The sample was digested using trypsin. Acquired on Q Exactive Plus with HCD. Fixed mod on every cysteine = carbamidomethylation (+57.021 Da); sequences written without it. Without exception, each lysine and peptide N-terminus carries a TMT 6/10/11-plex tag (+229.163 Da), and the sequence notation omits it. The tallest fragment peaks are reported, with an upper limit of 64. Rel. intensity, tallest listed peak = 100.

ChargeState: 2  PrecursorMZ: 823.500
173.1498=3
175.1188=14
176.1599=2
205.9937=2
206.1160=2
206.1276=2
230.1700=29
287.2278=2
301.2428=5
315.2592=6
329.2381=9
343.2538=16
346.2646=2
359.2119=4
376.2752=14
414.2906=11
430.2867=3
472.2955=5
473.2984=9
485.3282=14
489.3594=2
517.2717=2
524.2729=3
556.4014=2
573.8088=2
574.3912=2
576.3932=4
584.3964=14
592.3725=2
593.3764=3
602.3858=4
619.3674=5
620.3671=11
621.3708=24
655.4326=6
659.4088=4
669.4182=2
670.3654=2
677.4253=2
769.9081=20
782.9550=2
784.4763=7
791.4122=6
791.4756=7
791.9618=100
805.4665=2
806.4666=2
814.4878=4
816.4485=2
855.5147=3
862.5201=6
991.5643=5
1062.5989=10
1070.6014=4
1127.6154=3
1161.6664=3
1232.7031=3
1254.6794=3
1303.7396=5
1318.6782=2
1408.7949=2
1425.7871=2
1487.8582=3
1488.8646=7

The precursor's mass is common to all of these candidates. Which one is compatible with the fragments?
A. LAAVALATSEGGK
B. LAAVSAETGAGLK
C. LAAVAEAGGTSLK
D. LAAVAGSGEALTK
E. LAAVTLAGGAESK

C, peptide LAAVAEAGGTSLK.

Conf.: 0.99
Assigned peaks: 376.2752 y1+ | 489.3594 y2+ | 576.3932 y3+ | 791.4756 y6+ | 862.5201 y7+ | 991.5643 y8+ | 1062.5989 y9+ | 1161.6664 y10+ | 1232.7031 y11+ | 1303.7396 y12+ | 343.2538 b1+ | 414.2906 b2+ | 485.3282 b3+ | 584.3964 b4+ | 655.4326 b5+ | 784.4763 b6+ | 855.5147 b7+ | 1070.6014 b10+ | 315.2592 a1+ | 556.4014 a4+ | 814.4878 parent-H2O++ | 230.1700 cleaved tag